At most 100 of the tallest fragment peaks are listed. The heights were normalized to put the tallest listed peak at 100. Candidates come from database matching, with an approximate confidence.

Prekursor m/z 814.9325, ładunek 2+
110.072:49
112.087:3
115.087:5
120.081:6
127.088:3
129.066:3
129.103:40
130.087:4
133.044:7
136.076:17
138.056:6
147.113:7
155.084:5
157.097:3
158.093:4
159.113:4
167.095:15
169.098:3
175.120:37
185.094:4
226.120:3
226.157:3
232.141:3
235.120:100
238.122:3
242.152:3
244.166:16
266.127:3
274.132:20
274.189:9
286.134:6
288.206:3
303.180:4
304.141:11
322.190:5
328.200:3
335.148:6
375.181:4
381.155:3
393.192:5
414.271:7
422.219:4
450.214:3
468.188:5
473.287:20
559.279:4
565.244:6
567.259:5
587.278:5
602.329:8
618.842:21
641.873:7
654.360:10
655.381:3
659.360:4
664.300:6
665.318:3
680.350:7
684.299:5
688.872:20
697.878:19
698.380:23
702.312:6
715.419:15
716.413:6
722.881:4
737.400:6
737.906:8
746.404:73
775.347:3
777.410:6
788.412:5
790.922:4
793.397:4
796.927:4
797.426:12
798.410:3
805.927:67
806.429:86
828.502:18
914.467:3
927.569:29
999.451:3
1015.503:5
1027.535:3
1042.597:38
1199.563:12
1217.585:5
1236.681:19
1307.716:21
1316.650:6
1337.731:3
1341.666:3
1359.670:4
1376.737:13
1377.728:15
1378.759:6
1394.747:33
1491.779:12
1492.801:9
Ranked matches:
1. HPSAH(+57.02)DVILEGAGLR (90%)
Calculated mass: 1627.8431 Da
Precursor error: +4.5 ppm
Backbone bonds with an ion: 12 of 14
Source protein: Laminin subunit gamma-2 (LAMC2, Q13753)
Taxon: Homo sapiens
Stretches of unproven order: G11-G13
Peak identities: 235.120 [b2] | 806.429 [p-NH3^2] | 746.404 [y14^2] | 805.927 [p-H2O^2] | 110.072 [imm(H)] | 1042.597 [y10] | 175.120 [y1] | 1394.747 [y13] | 927.569 [y9] | 698.380 [y7-NH3] | 1307.716 [y12] | 618.842 [y11^2] | 688.872 [y13-H2O^2] | 473.287 [y5] | 697.878 [y13^2] | 1236.681 [y11] | 828.502 [y8] | 715.419 [y7] | 1377.728 [y13-NH3] | 1376.737 [y13-H2O] | 304.141 [b3-H2O] | 654.360 [y12^2] | 737.906 [y14-H2O^2 M+1] | 602.329 [y6] | 737.400 [y14-H2O^2] | 565.244 [int. PSAH(+57.02)D] | 468.188 [int. SAH(+57.02)D] | 587.278 [b5] | 393.192 [b4] | 375.181 [b4-H2O] | 185.094 [int. PS] | 158.093 [y1-NH3] | 559.279 [a5] | 914.467 [b8] | 288.206 [y2] | 381.155 [int. AH(+57.02)D] | 328.200 [y3-NH3] | 129.066 [int. GA] | 242.152 [int. AGL] | 266.127 [int. AH(+57.02)] | 1027.535 [b9] | 112.087 [imm(R-NH3)] | 450.214 [int. PSAH(+57.02)] | 157.097 [int. PS-CO] | 1341.666 [b13]

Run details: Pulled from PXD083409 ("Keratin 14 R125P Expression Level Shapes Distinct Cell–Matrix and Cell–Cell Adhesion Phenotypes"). Organism of origin: Homo sapiens. Recorded for this sample: material: integrin adhesion complexes from keratinocytes; time: 72 h culture; extract: DTBP-crosslinked integrin adhesion complex isolation, in-gel trypsin digestion. Proteolytic enzyme: trypsin. Instrument for these spectra: Q Exactive HF.